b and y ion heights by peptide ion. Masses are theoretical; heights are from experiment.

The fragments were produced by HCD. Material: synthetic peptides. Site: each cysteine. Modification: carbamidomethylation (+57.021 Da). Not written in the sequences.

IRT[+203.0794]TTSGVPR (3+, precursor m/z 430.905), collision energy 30
175.119(50) <y1>
270.192(28) <b2>
272.172(69) <y2>
371.240(6) <y3>
428.262(28) <y4>
515.294(41) <y5>
616.341(35) <y6>
717.389(100) <y7>

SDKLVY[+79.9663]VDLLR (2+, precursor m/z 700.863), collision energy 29
175.119(19) <y1>
331.161(17) <b3>
401.287(19) <y3>
444.245(44) <b4>
535.786(6) <y8++>
543.314(24) <b5>
599.833(60) <y9++>
615.382(6) <y5>
858.412(72) <y6>
957.481(100) <y7>
1000.439(6) <b8>
1070.565(87) <y8>

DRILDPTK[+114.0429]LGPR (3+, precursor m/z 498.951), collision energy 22
272.172(3) <y2>
329.193(16) <y3>
342.711(5) <y5++>
355.695(1) <b6++>
385.219(1) <b3>
406.219(2) <b7++>
441.761(89) <y7++>
498.303(7) <b4>
499.275(100) <y8++>
527.288(4) <b8++>
583.830(4) <b9++>
612.341(2) <b10++>
613.330(58) <b5>
684.415(6) <y5>
710.383(1) <b6>
785.463(2) <y6>
811.431(4) <b7>

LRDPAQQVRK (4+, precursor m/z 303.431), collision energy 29
193.113(20) <b3++>
270.192(17) <b2>
303.214(84) <y2>
329.703(10) <y5++>
341.188(7) <b6++>
365.222(20) <y6++>
385.219(100) <b3>
402.282(30) <y3>
413.748(13) <y7++>
482.272(31) <b4>
530.341(57) <y4>
658.399(23) <y5>
729.437(15) <y6>

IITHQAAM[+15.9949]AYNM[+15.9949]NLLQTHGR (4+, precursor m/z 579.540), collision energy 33
175.119(9) <y1>
185.103(2) <y3++>
200.107(2) <y5+++>
227.175(16) <b2>
232.140(31) <y2>
297.174(4) <b5++>
332.692(9) <b6++>
356.198(8) <y6++>
368.211(17) <b7++>
369.199(32) <y3>
412.741(7) <y7++>
441.729(21) <b8++>
465.282(3) <b4>
469.762(8) <y8++>
470.247(56) <y4>
477.247(8) <b9++>
543.280(17) <y9++>
593.341(12) <b5>
598.306(88) <y5>
600.301(30) <y10++>
663.312(3) <y17+++>
664.378(23) <b6>
681.833(11) <y11++>
689.318(7) <b12++>
711.390(100) <y6>
714.347(9) <b19+++>
717.351(13) <y12++>
735.415(50) <b7>
790.869(3) <y13++>
824.474(23) <y7>
882.450(15) <b8>
938.517(30) <y8>
953.487(25) <b9>
1199.595(7) <y10>

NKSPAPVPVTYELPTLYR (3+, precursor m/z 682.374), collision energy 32
175.119(8) <y1>
243.145(9) <b2>
325.187(13) <y5++>
330.177(7) <b3>
338.182(4) <y2>
347.698(5) <b7++>
381.729(1) <y6++>
396.224(10) <b8++>
427.230(2) <b4>
445.758(3) <b9++>
451.266(3) <y3>
496.282(2) <b10++>
498.267(26) <b5>
552.314(9) <y4>
578.306(1) <y9++>
595.320(4) <b6>
642.335(2) <b12++>
649.367(100) <y5>
676.366(15) <y11++>
694.388(55) <b7>
762.451(36) <y6>
890.509(7) <b9>
891.493(37) <y7>
991.557(5) <b10>
1054.557(24) <y8>
1154.620(2) <b11>
1155.604(43) <y9>
1254.673(8) <y10>
1283.663(3) <b12>
1351.726(16) <y11>

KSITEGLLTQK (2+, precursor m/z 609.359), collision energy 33
147.113(47) <y1>
216.134(26) <b2>
275.171(31) <y2>
329.218(20) <b3>
376.219(82) <y3>
430.266(8) <b4>
472.277(10) <b9++>
489.303(43) <y4>
536.306(2) <b10++>
559.309(16) <b5>
602.387(10) <y5>
616.330(14) <b6>
659.409(63) <y6>
729.414(45) <b7>
788.451(41) <y7>
842.498(33) <b8>
889.499(100) <y8>
943.546(18) <b9>
1002.583(53) <y9>
1071.604(22) <b10>
1089.615(90) <y10>

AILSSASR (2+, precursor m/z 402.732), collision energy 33
175.119(49) <y1>
185.128(26) <b2>
262.151(2) <y2>
298.213(3) <b3>
333.188(5) <y3>
420.220(25) <y4>
507.252(77) <y5>
620.336(100) <y6>

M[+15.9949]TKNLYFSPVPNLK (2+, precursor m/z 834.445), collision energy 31
147.113(7) <y1>
249.090(11) <b2>
260.197(10) <y2>
374.240(5) <y3>
377.185(6) <b3>
471.293(100) <y4>
491.228(8) <b4>
570.361(2) <y5>
604.312(12) <b5>
667.414(20) <y6>
710.403(12) <y12++>
754.446(19) <y7>
760.927(2) <y13++>
761.392(3) <b13++>
767.376(7) <b6>
901.514(24) <y8>
914.444(5) <b7>
1001.476(6) <b8>
1064.578(28) <y9>
1177.662(14) <y10>
1197.597(17) <b10>
1291.704(22) <y11>
1419.799(4) <y12>

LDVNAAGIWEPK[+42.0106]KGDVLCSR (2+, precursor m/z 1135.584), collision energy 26
262.151(5) <y2>
422.182(8) <y3>
513.267(6) <b5>
634.334(28) <y5>
641.325(13) <b7>
754.409(18) <b8>
758.882(8) <y12++>
806.383(30) <y7>
843.935(26) <y14++>
879.454(5) <y15++>
914.972(24) <y16++>
934.477(8) <y8>
971.994(9) <y17++>
1021.528(57) <y18++>
1069.531(21) <b10>
1201.636(100) <y10>
1330.678(31) <y11>
1516.758(54) <y12>
1686.863(15) <y14>